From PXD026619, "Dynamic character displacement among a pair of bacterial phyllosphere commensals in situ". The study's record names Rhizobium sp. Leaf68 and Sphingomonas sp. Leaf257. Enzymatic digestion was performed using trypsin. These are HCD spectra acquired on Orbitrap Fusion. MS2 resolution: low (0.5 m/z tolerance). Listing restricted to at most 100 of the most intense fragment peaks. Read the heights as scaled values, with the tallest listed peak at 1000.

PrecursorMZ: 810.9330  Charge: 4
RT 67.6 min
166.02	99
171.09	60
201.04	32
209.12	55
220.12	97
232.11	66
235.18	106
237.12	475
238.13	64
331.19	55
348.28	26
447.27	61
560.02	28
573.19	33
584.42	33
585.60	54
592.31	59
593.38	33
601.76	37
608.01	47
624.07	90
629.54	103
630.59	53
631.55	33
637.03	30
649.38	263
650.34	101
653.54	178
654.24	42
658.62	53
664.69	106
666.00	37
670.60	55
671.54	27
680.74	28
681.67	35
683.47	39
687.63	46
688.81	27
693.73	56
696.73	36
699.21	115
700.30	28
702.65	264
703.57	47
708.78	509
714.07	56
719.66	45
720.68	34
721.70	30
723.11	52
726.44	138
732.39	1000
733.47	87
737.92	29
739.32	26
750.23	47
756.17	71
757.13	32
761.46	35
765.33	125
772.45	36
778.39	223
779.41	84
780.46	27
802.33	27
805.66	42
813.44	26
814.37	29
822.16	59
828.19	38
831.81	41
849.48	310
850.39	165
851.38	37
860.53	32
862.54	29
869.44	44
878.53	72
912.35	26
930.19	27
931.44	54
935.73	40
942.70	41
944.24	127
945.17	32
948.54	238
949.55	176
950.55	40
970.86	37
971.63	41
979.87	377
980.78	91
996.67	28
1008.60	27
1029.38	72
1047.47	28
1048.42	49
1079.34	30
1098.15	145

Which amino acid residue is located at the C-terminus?
Arginine, symbol R.

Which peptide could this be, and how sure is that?
VHPHLVPLDHPLAHVTGSTNAVVAEGNFVGR (very high)

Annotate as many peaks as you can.
732.39: b21 3+; 708.78: b20 3+; 237.12: b2; 849.48: y8; 649.38: y6; 948.54: y9; 778.39: y7; 949.55: y9 isotope; 850.39: y8 isotope; 765.33: b22 3+; 629.54: y19 3+; 650.34: y6 isotope; 220.12: b2-NH3; 779.41: y7 isotope; 232.11: y2; 592.31: y5; 331.19: y3; 683.47: b6; 584.42: b5; 1008.60: b9

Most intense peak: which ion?
It is b21 3+ at m/z 732.39: the first 21 residues (VHPHLVPLDHPLAHVTGSTNA), charge 3+.